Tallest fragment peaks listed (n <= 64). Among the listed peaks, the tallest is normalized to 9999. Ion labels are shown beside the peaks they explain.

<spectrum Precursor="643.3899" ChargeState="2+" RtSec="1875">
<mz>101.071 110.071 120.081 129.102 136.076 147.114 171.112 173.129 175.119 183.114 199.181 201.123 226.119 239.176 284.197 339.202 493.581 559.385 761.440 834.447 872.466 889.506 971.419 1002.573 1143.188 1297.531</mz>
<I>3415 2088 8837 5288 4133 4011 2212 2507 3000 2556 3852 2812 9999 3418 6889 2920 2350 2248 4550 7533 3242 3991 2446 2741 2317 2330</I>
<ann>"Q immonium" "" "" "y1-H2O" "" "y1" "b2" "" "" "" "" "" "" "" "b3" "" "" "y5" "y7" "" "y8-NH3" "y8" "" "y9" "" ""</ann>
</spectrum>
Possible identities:
1. LGLIQSDSLVIK | 99%
Elemental formula: C58H104N14O18
Calculated monoisotopic mass: 1284.7653 Da
Mass error: -0.0 ppm
Intensity explained: 38%
Bonds covered: 6 of 11
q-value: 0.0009
Protein match: Uncharacterized protein (H312_00648, A0A059F4F6)
Position in protein: 373-384
Organism: Anncaliia algerae
Observed mass: 1284.765 Da
Residues whose order the peaks leave open: L1-G2, S6-D7, S8-I11

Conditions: The sample comes from Anncaliia algerae. Sample conditions: material: purified polar tubes from germinated spores; extract: sequential extract: 2.5% SDS, then 2.5% SDS with 100 mM DTT. Enzymatic digestion was performed using trypsin. Mass spectrometer: Q Exactive HF. Fragmentation method: HCD.